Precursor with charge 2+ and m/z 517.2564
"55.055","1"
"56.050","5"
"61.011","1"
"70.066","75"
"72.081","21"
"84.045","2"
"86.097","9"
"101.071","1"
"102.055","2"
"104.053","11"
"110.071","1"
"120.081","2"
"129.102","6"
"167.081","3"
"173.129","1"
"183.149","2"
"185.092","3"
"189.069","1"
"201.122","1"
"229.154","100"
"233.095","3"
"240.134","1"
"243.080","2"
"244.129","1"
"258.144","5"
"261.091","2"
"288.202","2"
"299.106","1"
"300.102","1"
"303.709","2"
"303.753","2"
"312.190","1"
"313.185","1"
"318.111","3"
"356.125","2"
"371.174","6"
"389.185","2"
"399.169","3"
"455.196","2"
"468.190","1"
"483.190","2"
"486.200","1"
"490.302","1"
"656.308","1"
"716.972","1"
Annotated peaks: 229.154 -> y2, 261.091 -> b2, 318.111 -> b3, 243.080 -> b2-H2O, 300.102 -> b3-H2O, 399.169 -> b4-H2O, 486.200 -> b5-H2O, 656.308 -> b7-H2O, 102.055 -> a1, 233.095 -> a2, 173.129 -> internal SL-CO, 189.069 -> internal MG, 201.122 -> internal SL, 240.134 -> internal SLG-H2O, 244.129 -> internal GVS, 258.144 -> internal SLG, 389.185 -> internal SLGM, 70.066 -> P immonium, 72.081 -> V immonium, 84.045 -> E-H2O immonium, 86.097 -> L/I immonium, 104.053 -> M immonium
Assignment: EMGVSLGMPL - 30%
Observed mass: 1032.498 Da

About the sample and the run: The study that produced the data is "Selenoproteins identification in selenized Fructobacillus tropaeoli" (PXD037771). Organism(s): Fructobacillus tropaeoli. The sample: strain: CRL 2034; material: cell-free extract; medium: MRSf; time: 24 h growth; extract: size-exclusion chromatography selenium peak fraction, trypsin digest. enzyme=trypsin. Fragmentation by HCD; spectra measured on Q Exactive HF.